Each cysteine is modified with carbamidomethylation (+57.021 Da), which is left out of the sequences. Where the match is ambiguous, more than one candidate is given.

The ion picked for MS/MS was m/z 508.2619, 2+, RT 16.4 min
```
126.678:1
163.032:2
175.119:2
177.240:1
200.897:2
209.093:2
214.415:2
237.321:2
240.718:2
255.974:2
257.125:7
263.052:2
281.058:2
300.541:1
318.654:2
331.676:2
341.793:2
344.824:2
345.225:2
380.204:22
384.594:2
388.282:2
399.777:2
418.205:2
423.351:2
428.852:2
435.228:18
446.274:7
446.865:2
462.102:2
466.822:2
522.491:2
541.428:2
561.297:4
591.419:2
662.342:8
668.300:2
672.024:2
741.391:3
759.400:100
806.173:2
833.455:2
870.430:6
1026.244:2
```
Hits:
* GAQPTDTVAR, 99%
Modifications: none
Monoisotopic mass: 1014.5094 Da
Mass error: -0.2 ppm
Backbone bonds with an ion: 6 of 9
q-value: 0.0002
Organism: Dehalococcoides mccartyi
Neutral mass: 1014.509 Da
Stretches of unproven order: G1-Q3, V8-A9
Interpreted peaks: 175.12 y1, 257.13 b3, 331.68 y6++, 345.23 y3, 380.20 y7++, 435.23 y8-H2O++, 446.27 y4, 561.30 y5, 662.34 y6, 741.39 y7-H2O, 759.40 y7, 870.43 y8-NH3

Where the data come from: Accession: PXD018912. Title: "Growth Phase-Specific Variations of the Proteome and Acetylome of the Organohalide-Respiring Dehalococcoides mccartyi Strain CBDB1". Species sampled: Dehalococcoides mccartyi CBDB1. Urea lysis with freeze/thaw and sonication, DTT/IAA, trypsin digestion, C18 desalting; acetyl-lysine peptides enriched with PTMScan antibody beads; nanoLC C18 100 min gradient, Orbitrap Fusion or Q Exactive HF, HCD data-dependent acquisition. Recorded for this sample: strain: CBDB1; material: cells; medium: carbonate-buffered synthetic medium with acetate, hydrogen and 1,2,3-trichlorobenzene. The proteins were cleaved with trypsin.